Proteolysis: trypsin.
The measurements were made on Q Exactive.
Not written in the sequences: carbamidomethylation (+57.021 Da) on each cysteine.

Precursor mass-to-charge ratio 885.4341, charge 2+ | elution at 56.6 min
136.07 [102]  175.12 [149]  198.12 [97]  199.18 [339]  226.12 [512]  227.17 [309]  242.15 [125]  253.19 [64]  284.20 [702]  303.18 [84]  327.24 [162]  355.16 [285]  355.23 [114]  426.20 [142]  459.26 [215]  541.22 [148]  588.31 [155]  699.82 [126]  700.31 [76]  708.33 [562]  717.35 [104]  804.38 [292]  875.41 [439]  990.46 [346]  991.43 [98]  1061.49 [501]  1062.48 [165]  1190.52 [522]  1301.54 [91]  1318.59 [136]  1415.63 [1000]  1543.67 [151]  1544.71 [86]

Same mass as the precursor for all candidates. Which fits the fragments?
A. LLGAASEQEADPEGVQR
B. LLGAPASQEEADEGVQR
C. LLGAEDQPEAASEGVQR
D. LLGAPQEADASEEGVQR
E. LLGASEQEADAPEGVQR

Which one? D, LLGAPQEADASEEGVQR.

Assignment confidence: near certain
Fragment assignments: 175.12 y1; 198.12 internal PQ-CO; 199.18 a2; 226.12 internal PQ; 227.17 b2; 242.15 internal LGA; 284.20 b3; 303.18 y2; 355.16 internal PQE; 355.23 b4; 426.20 internal APQE; 459.26 y4; 541.22 internal PQEAD; 588.31 y5; 699.82 y13-NH3++; 708.33 y13++; 717.35 y6; 804.38 y7; 875.41 y8; 990.46 y9; 1061.49 y10; 1190.52 y11; 1301.54 y12-NH3; 1318.59 y12; 1415.63 y13